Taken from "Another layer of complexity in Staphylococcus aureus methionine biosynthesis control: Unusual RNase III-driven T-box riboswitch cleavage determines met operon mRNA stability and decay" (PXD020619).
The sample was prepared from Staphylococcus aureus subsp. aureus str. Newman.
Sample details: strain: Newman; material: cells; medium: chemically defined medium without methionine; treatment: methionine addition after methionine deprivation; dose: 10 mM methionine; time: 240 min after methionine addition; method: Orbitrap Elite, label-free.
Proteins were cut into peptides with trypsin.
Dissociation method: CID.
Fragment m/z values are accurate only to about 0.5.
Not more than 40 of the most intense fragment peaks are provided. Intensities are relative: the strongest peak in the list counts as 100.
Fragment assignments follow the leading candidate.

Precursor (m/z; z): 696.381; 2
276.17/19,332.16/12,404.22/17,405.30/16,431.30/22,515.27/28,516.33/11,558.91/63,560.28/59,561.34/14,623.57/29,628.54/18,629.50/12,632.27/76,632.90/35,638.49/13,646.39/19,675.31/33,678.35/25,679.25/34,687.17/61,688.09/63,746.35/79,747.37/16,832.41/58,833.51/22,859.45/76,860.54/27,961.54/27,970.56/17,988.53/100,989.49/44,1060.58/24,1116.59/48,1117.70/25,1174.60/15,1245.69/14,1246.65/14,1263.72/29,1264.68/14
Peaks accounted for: 276.17 is b2, 332.16 is y3, 404.22 is b3, 431.30 is y4, 515.27 is b4-H2O, 558.91 is y10(2+), 560.28 is y5, 561.34 is y5 iso1, 623.57 is b11(2+) or y11-H2O(2+), 632.27 is y11(2+), 646.39 is b5, 675.31 is y6, 687.17 is parent-H2O(2+), 746.35 is y7, 747.37 is y7 iso1, 832.41 is b7, 833.51 is b7 iso1, 859.45 is y8, 860.54 is y8 iso1, 961.54 is b8, 970.56 is y9-H2O, 988.53 is y9, 989.49 is y9 iso1, 1060.58 is b9, 1116.59 is y10, 1117.70 is y10 iso1, 1174.60 is b10, 1245.69 is b11, 1263.72 is y11, 1264.68 is y11 iso1
Suggested sequence: KFKEIADEVNAK (0.99)
PTMs: none
Chemical formula: C62H102N16O20
Theoretical neutral mass: 1390.7456 Da
Matched intensity: 82%
Protein match: Serine hydroxymethyltransferase (glyA, A6QIV7)
Location: 182-193
Residues whose order the peaks leave open: none